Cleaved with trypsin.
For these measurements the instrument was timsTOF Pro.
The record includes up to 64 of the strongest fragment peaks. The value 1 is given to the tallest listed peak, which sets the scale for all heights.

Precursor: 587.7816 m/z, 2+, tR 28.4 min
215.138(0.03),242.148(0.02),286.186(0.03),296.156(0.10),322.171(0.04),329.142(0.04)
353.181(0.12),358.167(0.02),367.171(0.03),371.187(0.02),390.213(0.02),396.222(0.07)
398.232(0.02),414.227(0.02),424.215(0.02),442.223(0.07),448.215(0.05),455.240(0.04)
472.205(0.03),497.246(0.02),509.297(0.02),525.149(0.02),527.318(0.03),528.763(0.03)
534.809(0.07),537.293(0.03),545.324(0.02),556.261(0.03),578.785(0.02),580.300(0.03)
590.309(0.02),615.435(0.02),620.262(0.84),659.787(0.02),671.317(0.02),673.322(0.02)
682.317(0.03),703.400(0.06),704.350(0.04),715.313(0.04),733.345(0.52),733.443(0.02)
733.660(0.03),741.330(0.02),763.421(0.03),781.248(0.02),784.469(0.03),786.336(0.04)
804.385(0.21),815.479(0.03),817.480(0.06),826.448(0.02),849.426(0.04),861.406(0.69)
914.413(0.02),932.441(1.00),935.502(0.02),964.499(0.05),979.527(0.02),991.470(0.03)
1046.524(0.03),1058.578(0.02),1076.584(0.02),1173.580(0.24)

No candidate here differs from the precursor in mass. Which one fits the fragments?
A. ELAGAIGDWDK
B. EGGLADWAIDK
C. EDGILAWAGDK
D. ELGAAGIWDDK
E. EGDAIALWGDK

It's A: ELAGAIGDWDK. b and y ion matches: 8 for A, 0 for B, 0 for C, 5 for D and 0 for E.

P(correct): 99%
Identified fragments: 932.44 = y9, 620.26 = y5, 861.41 = y8, 733.35 = y6, 804.39 = y7, 353.18 = b4-18, 296.16 = b3-18, 442.22 = b5, 448.22 = y3, 215.14 = a2, 367.17 = y6^2, 537.29 = b6-18, 578.79 = p-18^2, 914.41 = y9-18, 358.17 = y6-18^2, 242.15 = int(LAG), 424.22 = b5-18, 371.19 = b4